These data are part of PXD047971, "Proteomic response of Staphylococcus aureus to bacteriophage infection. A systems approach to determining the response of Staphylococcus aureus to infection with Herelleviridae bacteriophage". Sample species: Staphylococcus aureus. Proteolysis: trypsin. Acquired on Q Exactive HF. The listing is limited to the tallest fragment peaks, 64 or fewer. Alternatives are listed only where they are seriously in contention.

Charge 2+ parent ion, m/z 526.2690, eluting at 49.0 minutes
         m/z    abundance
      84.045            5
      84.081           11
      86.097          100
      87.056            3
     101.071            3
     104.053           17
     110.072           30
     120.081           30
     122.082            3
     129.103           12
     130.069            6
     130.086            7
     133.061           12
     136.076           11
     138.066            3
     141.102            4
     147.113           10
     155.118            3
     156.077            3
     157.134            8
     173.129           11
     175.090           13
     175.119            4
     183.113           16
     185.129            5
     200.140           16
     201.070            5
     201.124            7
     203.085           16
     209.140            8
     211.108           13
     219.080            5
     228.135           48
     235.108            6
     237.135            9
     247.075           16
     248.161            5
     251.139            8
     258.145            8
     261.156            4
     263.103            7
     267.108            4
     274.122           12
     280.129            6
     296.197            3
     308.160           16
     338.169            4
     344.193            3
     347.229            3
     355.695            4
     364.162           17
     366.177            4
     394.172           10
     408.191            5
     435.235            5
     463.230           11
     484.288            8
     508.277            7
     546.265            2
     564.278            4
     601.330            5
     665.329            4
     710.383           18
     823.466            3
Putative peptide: MAAISAVM[+15.9949]NK
Confidence in the match: 0.99
Calculated monoisotopic mass: 1050.5202 Da
Intensity explained: 35%
Backbone bonds with an ion: 6 of 9
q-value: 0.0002
From protein: Putative pyridoxal phosphate-dependent acyltransferase (SAV0550, P60121)
Residues: 115-124
Taxon: Staphylococcus aureus
Order not shown by the fragments: M1-A2, S5-V7
Explained peaks: 86.097 (imm(L/I)) | 104.053 (imm(M)) | 203.085 (b(2)) | 175.090 (a(2)) | 129.103 (y(1)-H2O) | 274.122 (b(3)) | 84.081 (imm(K-NH3)) | 147.113 (y(1)) | 258.145 (int SAV) | 130.086 (y(1)-NH3) | 601.330 (y(6)-CH4SO) | 408.191 (y(3)) | 261.156 (y(2)) | 665.329 (y(6)) | 87.056 (imm(N)) | 344.193 (y(3)-CH4SO)
Another precursor seems to contribute: INLPEHVTK (2+), giving 228.135 (b(2)) | 248.161 (y(2)) | 347.229 (y(3)) | 484.288 (y(4)) | 710.383 (y(6)) | 823.466 (y(7))